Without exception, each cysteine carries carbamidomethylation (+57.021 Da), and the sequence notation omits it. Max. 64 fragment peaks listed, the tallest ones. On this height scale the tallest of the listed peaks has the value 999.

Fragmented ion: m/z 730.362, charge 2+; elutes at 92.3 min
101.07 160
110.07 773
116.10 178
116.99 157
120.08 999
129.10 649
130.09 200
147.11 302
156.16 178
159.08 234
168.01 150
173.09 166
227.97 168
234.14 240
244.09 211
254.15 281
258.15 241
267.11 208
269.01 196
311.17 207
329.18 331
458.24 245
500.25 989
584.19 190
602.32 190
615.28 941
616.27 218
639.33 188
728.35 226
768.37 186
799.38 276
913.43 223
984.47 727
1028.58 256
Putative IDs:
1. ASLGFANALN[Deamidated]HESK, high, 99%
Molecular formula: C63H98N18O22
Calculated monoisotopic mass: 1458.7103 Da
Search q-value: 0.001
Peaks accounted for:
101.07 160 ?
110.07 773 Imm-H
116.10 178 ?
116.99 157 ?
120.08 999 Imm-F
129.10 649 y_1-H2O
130.09 200 y_1-NH3
147.11 302 y_1
156.16 178 ?
159.08 234 b_2
168.01 150 ?
173.09 166 ?
227.97 168 ?
234.14 240 y_2
244.09 211 ?
254.15 281 b_3-H2O
258.15 241 SLG internal
267.11 208 HE internal
269.01 196 ?
311.17 207 b_4-H2O
329.18 331 b_4
458.24 245 b_5-H2O
500.25 989 y_4
584.19 190 ?
602.32 190 ?
615.28 941 y_5
616.27 218 ?
639.33 188 ?
728.35 226 y_6
768.37 186 ?
799.38 276 y_7
913.43 223 y_8
984.47 727 y_9
1028.58 256 ?

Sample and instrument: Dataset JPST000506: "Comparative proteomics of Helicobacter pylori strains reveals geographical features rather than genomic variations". The sample: organism: Helicobacter pylori. The protein sample was treated with trypsin for digestion.